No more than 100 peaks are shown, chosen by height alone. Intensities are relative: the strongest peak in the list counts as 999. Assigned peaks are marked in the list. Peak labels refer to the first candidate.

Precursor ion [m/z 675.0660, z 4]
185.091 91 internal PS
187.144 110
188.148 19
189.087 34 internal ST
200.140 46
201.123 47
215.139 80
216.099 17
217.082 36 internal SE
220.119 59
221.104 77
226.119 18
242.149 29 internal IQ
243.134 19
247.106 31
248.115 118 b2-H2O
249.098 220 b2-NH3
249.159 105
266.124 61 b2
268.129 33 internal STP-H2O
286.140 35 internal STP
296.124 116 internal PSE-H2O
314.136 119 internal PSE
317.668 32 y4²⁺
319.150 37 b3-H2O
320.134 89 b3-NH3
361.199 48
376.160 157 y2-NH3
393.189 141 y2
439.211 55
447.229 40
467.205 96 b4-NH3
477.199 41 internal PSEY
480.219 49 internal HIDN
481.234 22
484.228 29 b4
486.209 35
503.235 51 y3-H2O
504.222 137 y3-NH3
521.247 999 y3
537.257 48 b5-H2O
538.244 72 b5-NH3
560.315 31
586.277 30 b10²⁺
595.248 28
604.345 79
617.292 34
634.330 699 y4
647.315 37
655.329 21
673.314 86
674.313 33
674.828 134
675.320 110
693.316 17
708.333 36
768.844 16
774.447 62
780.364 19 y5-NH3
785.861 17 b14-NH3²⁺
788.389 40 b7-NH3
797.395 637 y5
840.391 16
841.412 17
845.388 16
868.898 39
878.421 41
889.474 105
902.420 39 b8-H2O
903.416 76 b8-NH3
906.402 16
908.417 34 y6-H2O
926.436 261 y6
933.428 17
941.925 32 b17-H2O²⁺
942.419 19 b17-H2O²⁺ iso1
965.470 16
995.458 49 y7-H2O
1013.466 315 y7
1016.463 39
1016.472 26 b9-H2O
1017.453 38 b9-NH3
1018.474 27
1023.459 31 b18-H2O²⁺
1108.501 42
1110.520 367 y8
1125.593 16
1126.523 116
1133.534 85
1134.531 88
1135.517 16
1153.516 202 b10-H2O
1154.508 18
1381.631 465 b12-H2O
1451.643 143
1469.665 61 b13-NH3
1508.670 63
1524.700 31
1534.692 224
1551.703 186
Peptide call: QHAFAHIDNHLDSTPSEYIQW[Dioxidation]R
Posterior probability: 0.40
Observed mass: 2696.235 Da

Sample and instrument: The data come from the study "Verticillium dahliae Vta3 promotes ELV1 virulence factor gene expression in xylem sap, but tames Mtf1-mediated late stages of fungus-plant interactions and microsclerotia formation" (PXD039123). Organism(s): Verticillium dahliae JR2. Conditions of this sample: strain: JR2; material: mycelium; medium: potato dextrose medium; time: 5 days growth; extract: GFP-Trap pull-down eluate. Cleaved with trypsin. Note that the instrument was Q Exactive HF. The software merged each recognised isotope cluster into one peak at charge 1.